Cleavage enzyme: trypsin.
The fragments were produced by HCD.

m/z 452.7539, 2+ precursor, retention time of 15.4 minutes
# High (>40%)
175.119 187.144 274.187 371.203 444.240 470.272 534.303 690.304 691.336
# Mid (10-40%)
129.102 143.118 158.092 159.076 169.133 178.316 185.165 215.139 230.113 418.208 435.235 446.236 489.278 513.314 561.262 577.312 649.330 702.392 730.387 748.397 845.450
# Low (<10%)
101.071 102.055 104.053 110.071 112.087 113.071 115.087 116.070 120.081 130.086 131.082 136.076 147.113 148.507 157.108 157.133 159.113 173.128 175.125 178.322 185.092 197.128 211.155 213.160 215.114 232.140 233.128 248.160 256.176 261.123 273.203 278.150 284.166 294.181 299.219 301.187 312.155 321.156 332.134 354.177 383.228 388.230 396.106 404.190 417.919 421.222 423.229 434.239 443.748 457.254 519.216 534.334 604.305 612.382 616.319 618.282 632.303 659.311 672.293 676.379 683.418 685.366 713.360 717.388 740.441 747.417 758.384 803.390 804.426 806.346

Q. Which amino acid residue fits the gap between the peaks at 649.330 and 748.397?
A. The distance between the peaks is 99.067, which fits the residue mass of valine (V), 99.068.

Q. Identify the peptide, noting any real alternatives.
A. RVDVPYR (very strong, 99%)

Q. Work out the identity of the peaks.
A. 112.087 = imm R-NH3, 136.076 = imm Y, 157.108 = y1-H2O+, 158.092 = y1-NH3+, 175.119 = y1+, 256.176 = b2+, 284.166 = b5++, 312.155 = DVP internal, 321.156 = y2-NH3+, 354.177 = b3-NH3+, 371.203 = b3+, 418.208 = y3-NH3+, 435.235 = y3+, 443.748 = precursor-H2O++, 444.240 = precursor-NH3++, 470.272 = b4+, 534.303 = y4+, 632.303 = y5-NH3+, 649.330 = y5+, 702.392 = a6+, 713.360 = b6-NH3+, 730.387 = b6+, 748.397 = y6+

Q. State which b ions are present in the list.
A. b2, b3, b4, b5 and b6.

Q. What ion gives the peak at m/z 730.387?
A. m/z 730.387 is due to b6+, that is, the first 6 residues (RVDVPY), charge 1+.

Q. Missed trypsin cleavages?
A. 1: after R1.

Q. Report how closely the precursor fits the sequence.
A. The calculated m/z comes out at 452.7536, for an error of +0.7 ppm.